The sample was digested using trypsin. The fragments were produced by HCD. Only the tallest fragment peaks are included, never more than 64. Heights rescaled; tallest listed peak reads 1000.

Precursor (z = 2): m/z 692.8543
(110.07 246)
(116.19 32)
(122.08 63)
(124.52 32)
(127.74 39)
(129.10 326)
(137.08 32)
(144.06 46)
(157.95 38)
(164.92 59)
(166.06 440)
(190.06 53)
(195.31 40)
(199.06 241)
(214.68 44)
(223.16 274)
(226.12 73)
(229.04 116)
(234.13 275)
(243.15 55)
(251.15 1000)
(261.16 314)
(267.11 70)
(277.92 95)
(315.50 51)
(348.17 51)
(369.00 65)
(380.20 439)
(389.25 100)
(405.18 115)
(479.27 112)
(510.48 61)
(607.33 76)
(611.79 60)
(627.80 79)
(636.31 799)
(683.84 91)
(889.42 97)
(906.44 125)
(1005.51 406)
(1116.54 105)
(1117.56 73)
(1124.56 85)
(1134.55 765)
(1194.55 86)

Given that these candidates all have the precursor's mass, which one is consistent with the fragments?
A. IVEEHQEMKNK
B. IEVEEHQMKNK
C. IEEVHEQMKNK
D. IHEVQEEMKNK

D, IHEVQEEMKNK.

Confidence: 0.99
Ion assignments: {"261.16": "y2+", "389.25": "y3+", "906.44": "y7+", "1005.51": "y8+", "1134.55": "y9+", "636.31": "y10++", "251.15": "b2+", "380.20": "b3+", "479.27": "b4+", "607.33": "b5+", "1124.56": "b9+", "129.10": "y1-H2O+", "243.15": "y2-H2O+", "889.42": "y7-NH3+", "1116.54": "y9-H2O+", "627.80": "y10-NH3++", "223.16": "a2+", "683.84": "precursor-H2O++", "267.11": "internal-HE", "110.07": "immonium H"}